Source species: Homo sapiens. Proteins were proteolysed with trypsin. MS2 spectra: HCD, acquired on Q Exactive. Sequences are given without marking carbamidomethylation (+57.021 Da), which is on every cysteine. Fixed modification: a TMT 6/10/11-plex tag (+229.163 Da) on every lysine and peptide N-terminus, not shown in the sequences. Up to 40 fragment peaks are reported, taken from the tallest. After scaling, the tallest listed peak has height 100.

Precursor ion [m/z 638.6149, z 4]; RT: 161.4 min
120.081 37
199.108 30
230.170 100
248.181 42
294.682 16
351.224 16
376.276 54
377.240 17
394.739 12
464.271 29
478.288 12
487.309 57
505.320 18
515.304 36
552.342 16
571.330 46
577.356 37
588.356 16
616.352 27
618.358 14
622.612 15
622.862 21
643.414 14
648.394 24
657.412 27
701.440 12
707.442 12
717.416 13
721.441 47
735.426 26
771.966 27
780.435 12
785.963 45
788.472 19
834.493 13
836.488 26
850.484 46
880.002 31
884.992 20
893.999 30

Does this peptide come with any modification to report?
Yes. To report: oxidation on M16.

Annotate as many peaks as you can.
376.276 y1, 505.320 y2, 377.240 b1, 464.271 b2, 577.356 b3, 648.394 b4, 735.426 b5, 834.493 b6, 552.342 b8++, 657.412 b10++, 721.441 b11++, 785.963 b12++, 850.484 b13++, 893.999 b14++, 487.309 y2-H2O, 588.356 y3-CH4SO, 701.440 y4-CH4SO, 788.472 y5-CH4SO, 717.416 b5-H2O, 884.992 b14-H2O++, 622.612 parent-CH4SO++++, 120.081 F immonium, 230.170 tag ion, 622.862 parent-CH4SO++++ M+1

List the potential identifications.
FSLASVLRPLQEESIM[Oxidation]EK
Conf.: 90%

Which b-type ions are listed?
b1, b2, b3, b4, b5, b6, b8, b10, b11, b12, b13 and b14.

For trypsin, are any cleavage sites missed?
None.

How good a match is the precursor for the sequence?
Compared with the calculated m/z (638.6106), the error amounts to +6.7 ppm.

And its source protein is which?
Nesprin-2 (SYNE2, Q8WXH0), residues 1089 to 1106.